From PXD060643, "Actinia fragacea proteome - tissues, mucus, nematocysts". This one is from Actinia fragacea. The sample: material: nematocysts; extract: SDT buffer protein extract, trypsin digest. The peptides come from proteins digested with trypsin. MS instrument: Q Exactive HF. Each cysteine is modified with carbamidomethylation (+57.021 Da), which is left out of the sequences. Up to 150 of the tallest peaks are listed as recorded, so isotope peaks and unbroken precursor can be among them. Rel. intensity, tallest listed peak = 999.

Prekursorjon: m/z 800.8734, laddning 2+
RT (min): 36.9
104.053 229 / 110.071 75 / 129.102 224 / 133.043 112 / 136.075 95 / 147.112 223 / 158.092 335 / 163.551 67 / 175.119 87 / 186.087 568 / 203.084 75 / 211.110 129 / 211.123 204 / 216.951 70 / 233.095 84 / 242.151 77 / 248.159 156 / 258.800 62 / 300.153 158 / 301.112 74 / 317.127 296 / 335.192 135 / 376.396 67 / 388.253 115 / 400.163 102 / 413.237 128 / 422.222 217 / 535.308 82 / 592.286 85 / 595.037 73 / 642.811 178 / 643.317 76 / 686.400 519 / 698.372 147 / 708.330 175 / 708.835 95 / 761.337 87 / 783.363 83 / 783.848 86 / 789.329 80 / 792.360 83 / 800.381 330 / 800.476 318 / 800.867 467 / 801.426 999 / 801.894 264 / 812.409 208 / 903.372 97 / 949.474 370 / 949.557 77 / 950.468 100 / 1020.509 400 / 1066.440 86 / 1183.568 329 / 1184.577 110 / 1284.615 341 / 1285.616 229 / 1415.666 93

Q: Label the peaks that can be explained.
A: b2 186.09; parent(2+) 800.87; y9 1020.51; y8 949.47; y11 1284.62; a2 158.09; y10 1183.57; b3 317.13; Imm-M 104.05; y11+i 1285.62; y1-H2O 129.10; y1 147.11; y4 422.22; y7 812.41; y11(2+) 642.81; y12(2+) 708.33; y2 248.16; y6 698.37; y3 335.19; y10+i 1184.58; b4-H2O 400.16; b8 903.37; y12(2+)+i 708.84; Imm-Y 136.08; y12 1415.67; a7 761.34; b9 1066.44; y10(2+) 592.29; int(MT) 233.10; parent-NH3(2+) 792.36; y5 535.31; b7 789.33; y11(2+)+i 643.32; int(AM) 203.08; Imm-H 110.07

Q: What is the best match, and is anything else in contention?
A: NAMTYAHNYLSSTK, 0.99